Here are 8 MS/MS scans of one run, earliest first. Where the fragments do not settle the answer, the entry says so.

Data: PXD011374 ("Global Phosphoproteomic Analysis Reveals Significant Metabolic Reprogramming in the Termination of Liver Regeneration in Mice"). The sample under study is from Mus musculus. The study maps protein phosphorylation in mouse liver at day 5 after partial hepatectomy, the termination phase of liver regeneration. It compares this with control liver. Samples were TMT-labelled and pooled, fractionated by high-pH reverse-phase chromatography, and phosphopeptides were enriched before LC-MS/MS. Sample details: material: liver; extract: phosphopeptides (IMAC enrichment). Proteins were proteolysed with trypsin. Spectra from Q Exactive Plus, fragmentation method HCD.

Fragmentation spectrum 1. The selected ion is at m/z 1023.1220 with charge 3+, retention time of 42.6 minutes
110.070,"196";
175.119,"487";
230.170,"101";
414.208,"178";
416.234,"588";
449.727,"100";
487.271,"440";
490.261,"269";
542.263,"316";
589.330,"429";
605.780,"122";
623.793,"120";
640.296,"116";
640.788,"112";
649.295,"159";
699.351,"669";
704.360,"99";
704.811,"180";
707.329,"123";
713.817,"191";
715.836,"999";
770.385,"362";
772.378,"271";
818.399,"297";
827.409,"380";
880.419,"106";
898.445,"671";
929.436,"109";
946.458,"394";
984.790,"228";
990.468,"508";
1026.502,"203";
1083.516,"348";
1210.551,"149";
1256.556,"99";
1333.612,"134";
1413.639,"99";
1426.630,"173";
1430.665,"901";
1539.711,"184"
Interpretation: [+229.1629]-ADAPDAGAQS[+79.9663]DSELPSYHQNDVSLDR - very likely
Explained peaks:
110.070,"196" "Imm-H";
175.119,"487" "y1";
230.170,"101" "cleaved tag";
414.208,"178" "?";
416.234,"588" "b2";
449.727,"100" "?";
487.271,"440" "b3";
490.261,"269" "y4";
542.263,"316" "y9 2+";
589.330,"429" "y5";
605.780,"122" "?";
623.793,"120" "y10 2+";
640.296,"116" "?";
640.788,"112" "?";
649.295,"159" "?";
699.351,"669" "b5";
704.360,"99" "y6";
704.811,"180" "?";
707.329,"123" "y12-NH3 2+";
713.817,"191" "?";
715.836,"999" "y12 2+";
770.385,"362" "b6";
772.378,"271" "y13 2+";
818.399,"297" "y7";
827.409,"380" "b7";
880.419,"106" "y15 2+";
898.445,"671" "b8";
929.436,"109" "y8-NH3";
946.458,"394" "y8";
984.790,"228" "?";
990.468,"508" "p-H3PO4 3+";
1026.502,"203" "b9";
1083.516,"348" "y9";
1210.551,"149" "b11-H3PO4";
1256.556,"99" "?";
1333.612,"134" "y11";
1413.639,"99" "y12-NH3";
1426.630,"173" "b13-H3PO4";
1430.665,"901" "y12";
1539.711,"184" "b14-H3PO4"

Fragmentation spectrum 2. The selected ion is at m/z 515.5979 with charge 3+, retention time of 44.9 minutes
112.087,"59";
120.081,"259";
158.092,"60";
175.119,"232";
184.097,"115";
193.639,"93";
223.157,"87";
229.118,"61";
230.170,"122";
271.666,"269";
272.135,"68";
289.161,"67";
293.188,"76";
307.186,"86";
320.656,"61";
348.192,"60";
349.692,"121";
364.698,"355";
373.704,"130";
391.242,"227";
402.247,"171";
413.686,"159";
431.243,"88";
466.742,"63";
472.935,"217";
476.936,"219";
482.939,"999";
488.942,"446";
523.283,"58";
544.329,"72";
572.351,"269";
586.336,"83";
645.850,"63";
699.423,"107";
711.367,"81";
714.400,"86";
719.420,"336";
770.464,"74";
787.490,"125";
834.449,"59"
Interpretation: [+229.1629]-RSS[+79.9663]ADFGLLNR - likely or [+229.1629]-RS[+79.9663]SADFGLLNR - long shot
The doubt is over which residue is modified.
Explained peaks (top candidate):
112.087,"59" "Imm-R-NH3";
120.081,"259" "Imm-F";
158.092,"60" "y1-NH3";
175.119,"232" "y1";
184.097,"115" "?";
193.639,"93" "b1 2+";
223.157,"87" "?";
229.118,"61" "?";
230.170,"122" "cleaved tag";
271.666,"269" "b3-H3PO4 2+";
272.135,"68" "y2-NH3";
289.161,"67" "y2";
293.188,"76" "?";
307.186,"86" "b4-H3PO4 2+";
320.656,"61" "b3 2+";
348.192,"60" "?";
349.692,"121" "?";
364.698,"355" "b5-H3PO4 2+";
373.704,"130" "?";
391.242,"227" "?";
402.247,"171" "y3";
413.686,"159" "b5 2+";
431.243,"88" "?";
466.742,"63" "b7-H3PO4 2+";
472.935,"217" "?";
476.936,"219" "?";
482.939,"999" "p-H3PO4 3+";
488.942,"446" "?";
523.283,"58" "b8-H3PO4 2+";
544.329,"72" "?";
572.351,"269" "y5";
586.336,"83" "?";
645.850,"63" "?";
699.423,"107" "?";
711.367,"81" "?";
714.400,"86" "?";
719.420,"336" "y6";
770.464,"74" "?";
787.490,"125" "?";
834.449,"59" "y7"

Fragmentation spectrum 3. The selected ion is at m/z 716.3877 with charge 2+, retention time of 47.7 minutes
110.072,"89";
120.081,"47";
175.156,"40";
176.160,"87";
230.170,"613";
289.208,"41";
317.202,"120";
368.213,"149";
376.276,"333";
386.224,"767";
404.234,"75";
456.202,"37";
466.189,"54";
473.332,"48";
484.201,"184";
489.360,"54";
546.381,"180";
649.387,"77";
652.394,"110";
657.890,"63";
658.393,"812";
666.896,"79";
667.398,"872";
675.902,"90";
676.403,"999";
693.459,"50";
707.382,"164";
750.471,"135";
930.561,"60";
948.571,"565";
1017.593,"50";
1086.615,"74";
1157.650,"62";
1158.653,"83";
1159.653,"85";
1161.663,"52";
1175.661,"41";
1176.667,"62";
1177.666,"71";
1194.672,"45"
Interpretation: [+229.1629]-SS[+79.9663]PTGFGIK[+229.1629] - near certain
Explained peaks:
110.072,"89" "?";
120.081,"47" "Imm-F";
175.156,"40" "?";
176.160,"87" "?";
230.170,"613" "cleaved tag";
289.208,"41" "a1";
317.202,"120" "b1";
368.213,"149" "?";
376.276,"333" "y1";
386.224,"767" "b2-H3PO4";
404.234,"75" "?";
456.202,"37" "a2";
466.189,"54" "b2-H2O";
473.332,"48" "?";
484.201,"184" "b2";
489.360,"54" "y2";
546.381,"180" "y3";
649.387,"77" "?";
652.394,"110" "?";
657.890,"63" "?";
658.393,"812" "?";
666.896,"79" "?";
667.398,"872" "p-H3PO4 2+";
675.902,"90" "?";
676.403,"999" "?";
693.459,"50" "?";
707.382,"164" "p-H2O 2+";
750.471,"135" "y5";
930.561,"60" "y7-H2O";
948.571,"565" "y7";
1017.593,"50" "y8-H3PO4";
1086.615,"74" "?";
1157.650,"62" "?";
1158.653,"83" "?";
1159.653,"85" "?";
1161.663,"52" "?";
1175.661,"41" "?";
1176.667,"62" "?";
1177.666,"71" "?";
1194.672,"45" "?"

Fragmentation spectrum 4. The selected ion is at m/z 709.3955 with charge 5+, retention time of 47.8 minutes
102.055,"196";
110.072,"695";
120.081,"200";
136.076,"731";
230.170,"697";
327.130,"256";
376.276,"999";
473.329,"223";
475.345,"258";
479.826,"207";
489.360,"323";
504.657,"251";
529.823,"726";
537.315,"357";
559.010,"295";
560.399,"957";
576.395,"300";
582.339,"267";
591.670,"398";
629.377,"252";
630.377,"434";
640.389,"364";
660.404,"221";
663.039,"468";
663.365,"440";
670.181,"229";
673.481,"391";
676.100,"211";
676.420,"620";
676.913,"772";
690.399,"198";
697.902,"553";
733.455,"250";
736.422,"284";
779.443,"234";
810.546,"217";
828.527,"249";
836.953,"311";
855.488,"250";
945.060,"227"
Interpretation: [+229.1629]-K[+229.1629]K[+229.1629]S[+79.9663]QIQEYVDYNGGAGVQHIALK[+229.1629] - very likely
Explained peaks:
102.055,"196" "Imm-E";
110.072,"695" "Imm-H";
120.081,"200" "?";
136.076,"731" "Imm-Y";
230.170,"697" "cleaved tag";
327.130,"256" "?";
376.276,"999" "y1";
473.329,"223" "?";
475.345,"258" "?";
479.826,"207" "?";
489.360,"323" "y2";
504.657,"251" "?";
529.823,"726" "?";
537.315,"357" "b7 3+";
559.010,"295" "?";
560.399,"957" "y3";
576.395,"300" "?";
582.339,"267" "?";
591.670,"398" "b8 3+";
629.377,"252" "?";
630.377,"434" "?";
640.389,"364" "y11 2+";
660.404,"221" "?";
663.039,"468" "b10 3+";
663.365,"440" "?";
670.181,"229" "?";
673.481,"391" "y4";
676.100,"211" "?";
676.420,"620" "?";
676.913,"772" "b5 2+";
690.399,"198" "?";
697.902,"553" "?";
733.455,"250" "?";
736.422,"284" "?";
779.443,"234" "?";
810.546,"217" "y5";
828.527,"249" "?";
836.953,"311" "?";
855.488,"250" "?";
945.060,"227" "b10-H3PO4 2+"

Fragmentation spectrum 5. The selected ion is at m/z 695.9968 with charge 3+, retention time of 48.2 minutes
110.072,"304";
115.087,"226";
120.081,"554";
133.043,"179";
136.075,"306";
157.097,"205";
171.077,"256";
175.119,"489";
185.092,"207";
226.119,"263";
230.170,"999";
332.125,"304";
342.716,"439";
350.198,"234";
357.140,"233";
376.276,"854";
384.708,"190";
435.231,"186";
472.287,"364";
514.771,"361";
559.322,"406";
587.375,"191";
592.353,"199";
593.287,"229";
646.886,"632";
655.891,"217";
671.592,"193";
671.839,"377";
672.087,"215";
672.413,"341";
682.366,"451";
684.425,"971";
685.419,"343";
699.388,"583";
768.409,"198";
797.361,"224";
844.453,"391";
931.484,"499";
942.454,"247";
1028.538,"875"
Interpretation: [+229.1629]-ALS[+79.9663]TDC[+57.0215]TPSGDLSPLSR - likely or [+229.1629]-ALST[+79.9663]DC[+57.0215]TPSGDLSPLSR - long shot
The doubt is over which residue is modified.
Explained peaks (top candidate):
110.072,"304" "?";
115.087,"226" "?";
120.081,"554" "?";
133.043,"179" "Imm-C(cam)";
136.075,"306" "?";
157.097,"205" "?";
171.077,"256" "?";
175.119,"489" "y1";
185.092,"207" "?";
226.119,"263" "?";
230.170,"999" "cleaved tag";
332.125,"304" "?";
342.716,"439" "?";
350.198,"234" "?";
357.140,"233" "internal-PSGD";
376.276,"854" "?";
384.708,"190" "?";
435.231,"186" "?";
472.287,"364" "y4";
514.771,"361" "y10 2+";
559.322,"406" "y5";
587.375,"191" "?";
592.353,"199" "?";
593.287,"229" "?";
646.886,"632" "?";
655.891,"217" "?";
671.592,"193" "?";
671.839,"377" "?";
672.087,"215" "?";
672.413,"341" "?";
682.366,"451" "?";
684.425,"971" "?";
685.419,"343" "?";
699.388,"583" "b5-H3PO4";
768.409,"198" "?";
797.361,"224" "b5";
844.453,"391" "y8";
931.484,"499" "y9";
942.454,"247" "?";
1028.538,"875" "y10"

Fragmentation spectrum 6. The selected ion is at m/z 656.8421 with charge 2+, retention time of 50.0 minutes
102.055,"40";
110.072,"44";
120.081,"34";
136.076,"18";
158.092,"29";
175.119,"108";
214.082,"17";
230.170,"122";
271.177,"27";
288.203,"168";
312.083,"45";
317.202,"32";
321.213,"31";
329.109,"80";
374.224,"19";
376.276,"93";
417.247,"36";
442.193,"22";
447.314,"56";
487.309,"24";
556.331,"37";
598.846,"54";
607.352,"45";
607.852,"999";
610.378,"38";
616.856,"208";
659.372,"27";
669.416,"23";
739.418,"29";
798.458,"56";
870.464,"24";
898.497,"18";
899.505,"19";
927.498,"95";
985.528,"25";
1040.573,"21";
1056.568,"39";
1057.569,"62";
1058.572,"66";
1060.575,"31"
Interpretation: [+229.1629]-SGLS[+79.9663]LEELR - near certain
Explained peaks:
102.055,"40" "Imm-E";
110.072,"44" "?";
120.081,"34" "?";
136.076,"18" "?";
158.092,"29" "y1-NH3";
175.119,"108" "y1";
214.082,"17" "?";
230.170,"122" "cleaved tag";
271.177,"27" "y2-NH3";
288.203,"168" "y2";
312.083,"45" "?";
317.202,"32" "b1";
321.213,"31" "?";
329.109,"80" "?";
374.224,"19" "b2";
376.276,"93" "?";
417.247,"36" "y3";
442.193,"22" "?";
447.314,"56" "?";
487.309,"24" "b3";
556.331,"37" "b4-H3PO4";
598.846,"54" "?";
607.352,"45" "?";
607.852,"999" "p-H3PO4 2+";
610.378,"38" "?";
616.856,"208" "?";
659.372,"27" "y5";
669.416,"23" "b5-H3PO4";
739.418,"29" "?";
798.458,"56" "b6-H3PO4";
870.464,"24" "?";
898.497,"18" "y8-H3PO4";
899.505,"19" "y8-H3PO4 13C";
927.498,"95" "b7-H3PO4";
985.528,"25" "?";
1040.573,"21" "?";
1056.568,"39" "?";
1057.569,"62" "?";
1058.572,"66" "?";
1060.575,"31" "?"

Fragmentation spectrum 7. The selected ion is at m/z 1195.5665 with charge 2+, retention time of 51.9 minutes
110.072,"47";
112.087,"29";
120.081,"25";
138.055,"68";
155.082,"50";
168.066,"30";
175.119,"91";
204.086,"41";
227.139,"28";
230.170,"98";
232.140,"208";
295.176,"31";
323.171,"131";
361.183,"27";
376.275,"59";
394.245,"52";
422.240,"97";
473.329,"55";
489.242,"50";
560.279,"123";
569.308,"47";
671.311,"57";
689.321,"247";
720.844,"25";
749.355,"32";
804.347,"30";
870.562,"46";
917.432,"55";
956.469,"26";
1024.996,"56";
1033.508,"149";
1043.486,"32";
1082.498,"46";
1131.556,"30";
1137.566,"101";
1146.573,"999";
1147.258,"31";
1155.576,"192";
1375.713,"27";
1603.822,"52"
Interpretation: [+42.0106]-ALPGPAVFGPGSRGS[+79.9663]LDEAGAEGR - likely or [+42.0106]-ALPGPAVFGPGS[+79.9663]RGSLDEAGAEGR - long shot
The doubt is over which residue is modified.
Explained peaks (top candidate):
110.072,"47" "?";
112.087,"29" "Imm-R-NH3";
120.081,"25" "Imm-F";
138.055,"68" "?";
155.082,"50" "internal-PG";
168.066,"30" "?";
175.119,"91" "y1";
204.086,"41" "?";
227.139,"28" "b2";
230.170,"98" "?";
232.140,"208" "y2";
295.176,"31" "?";
323.171,"131" "internal-PGPA";
361.183,"27" "y3";
376.275,"59" "?";
394.245,"52" "?";
422.240,"97" "internal-PGPAV";
473.329,"55" "?";
489.242,"50" "y5";
560.279,"123" "y6";
569.308,"47" "internal-PGPAVF";
671.311,"57" "y7-H2O";
689.321,"247" "y7";
720.844,"25" "y15-H3PO4 2+";
749.355,"32" "y16-H3PO4 2+";
804.347,"30" "y8";
870.562,"46" "?";
917.432,"55" "y9";
956.469,"26" "y20-H3PO4 2+";
1024.996,"56" "?";
1033.508,"149" "y22-H3PO4 2+";
1043.486,"32" "?";
1082.498,"46" "y22 2+";
1131.556,"30" "?";
1137.566,"101" "?";
1146.573,"999" "p-H3PO4 2+";
1147.258,"31" "?";
1155.576,"192" "?";
1375.713,"27" "b15-H3PO4";
1603.822,"52" "b17-H3PO4"

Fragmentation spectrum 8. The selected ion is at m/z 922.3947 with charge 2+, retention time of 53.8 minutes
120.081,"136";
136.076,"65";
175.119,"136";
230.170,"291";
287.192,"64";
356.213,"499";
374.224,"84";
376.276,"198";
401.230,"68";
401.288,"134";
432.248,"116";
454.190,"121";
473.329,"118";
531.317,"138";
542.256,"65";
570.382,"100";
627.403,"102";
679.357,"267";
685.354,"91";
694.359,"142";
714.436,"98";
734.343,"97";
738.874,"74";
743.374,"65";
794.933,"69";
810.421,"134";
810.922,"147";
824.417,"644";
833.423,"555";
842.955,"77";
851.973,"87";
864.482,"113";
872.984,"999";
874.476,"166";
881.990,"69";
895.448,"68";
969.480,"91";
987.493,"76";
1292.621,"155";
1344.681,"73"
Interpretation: [+229.1629]-GS[+79.9663]PHYFS[+79.9663]PFRPY - very likely
Explained peaks:
120.081,"136" "Imm-F";
136.076,"65" "Imm-Y";
175.119,"136" "?";
230.170,"291" "cleaved tag";
287.192,"64" "b1";
356.213,"499" "b2-H3PO4";
374.224,"84" "?";
376.276,"198" "?";
401.230,"68" "internal-PFR";
401.288,"134" "?";
432.248,"116" "?";
454.190,"121" "b2";
473.329,"118" "?";
531.317,"138" "?";
542.256,"65" "?";
570.382,"100" "?";
627.403,"102" "?";
679.357,"267" "y5";
685.354,"91" "?";
694.359,"142" "?";
714.436,"98" "?";
734.343,"97" "b10-H3PO4 2+";
738.874,"74" "?";
743.374,"65" "?";
794.933,"69" "?";
810.421,"134" "?";
810.922,"147" "?";
824.417,"644" "?";
833.423,"555" "?";
842.955,"77" "?";
851.973,"87" "?";
864.482,"113" "?";
872.984,"999" "?";
874.476,"166" "?";
881.990,"69" "?";
895.448,"68" "y7-H3PO4";
969.480,"91" "?";
987.493,"76" "?";
1292.621,"155" "y10-H3PO4";
1344.681,"73" "?"